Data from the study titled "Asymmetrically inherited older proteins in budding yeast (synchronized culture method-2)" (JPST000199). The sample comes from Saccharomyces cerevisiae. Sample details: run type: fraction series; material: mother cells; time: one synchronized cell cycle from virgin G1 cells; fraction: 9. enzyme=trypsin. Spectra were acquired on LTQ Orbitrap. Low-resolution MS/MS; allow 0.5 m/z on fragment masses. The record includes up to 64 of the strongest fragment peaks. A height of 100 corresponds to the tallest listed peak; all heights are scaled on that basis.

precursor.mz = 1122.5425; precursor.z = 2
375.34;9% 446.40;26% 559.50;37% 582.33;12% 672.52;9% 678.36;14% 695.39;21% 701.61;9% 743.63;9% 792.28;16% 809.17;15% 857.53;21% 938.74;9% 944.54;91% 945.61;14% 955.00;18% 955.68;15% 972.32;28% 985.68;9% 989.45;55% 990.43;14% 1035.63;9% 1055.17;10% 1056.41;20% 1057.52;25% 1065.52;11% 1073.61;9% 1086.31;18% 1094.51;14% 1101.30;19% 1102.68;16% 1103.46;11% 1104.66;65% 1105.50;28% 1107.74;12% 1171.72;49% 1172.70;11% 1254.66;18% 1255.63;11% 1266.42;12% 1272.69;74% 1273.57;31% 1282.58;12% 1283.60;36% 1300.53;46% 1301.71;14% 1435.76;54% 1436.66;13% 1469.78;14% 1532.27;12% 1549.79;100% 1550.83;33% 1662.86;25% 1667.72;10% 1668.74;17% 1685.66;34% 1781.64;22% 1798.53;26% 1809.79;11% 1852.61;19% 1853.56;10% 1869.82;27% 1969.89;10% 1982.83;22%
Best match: NC[Carbamidomethyl]C[Carbamidomethyl]FINYTNISNAILALDK [0.99]
Modifications: carbamidomethylation on C2 and carbamidomethylation on C3
Formula: C97H154N26O31S2
Calculated mass: 2243.0715 Da
Share of listed intensity explained: 64%
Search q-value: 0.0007
Protein match: RNA-binding protein MRN1 (MRN1, Q08925)
Protein positions: 567-585
Protein's organism: Saccharomyces cerevisiae
Order not fixed by the main ion series: C3-F4, D18-K19
Ions assigned:
- 375.34: y3
- 446.40: y4
- 559.50: y5
- 672.52: y6
- 678.36: b5-NH3
- 743.63: y7
- 792.28: b6-NH3
- 809.17: b6
- 857.53: y8
- 944.54: y9
- 945.61: y9 isotope
- 972.32: b7
- 985.68: y17^2+
- 1056.41: b8-NH3
- 1057.52: y10
- 1065.52: y18^2+
- 1171.72: y11
- 1172.70: y11 isotope
- 1254.66: y12-H2O
- 1272.69: y12
- 1273.57: y12 isotope
- 1282.58: b10-H2O
- 1300.53: b10
- 1301.71: b10 isotope
- 1435.76: y13
- 1436.66: y13 isotope
- 1549.79: y14
- 1550.83: y14 isotope
- 1662.86: y15
- 1667.72: b14-H2O
- 1668.74: b14-NH3
- 1685.66: b14
- 1869.82: b16
- 1969.89: y17
- 1982.83: b17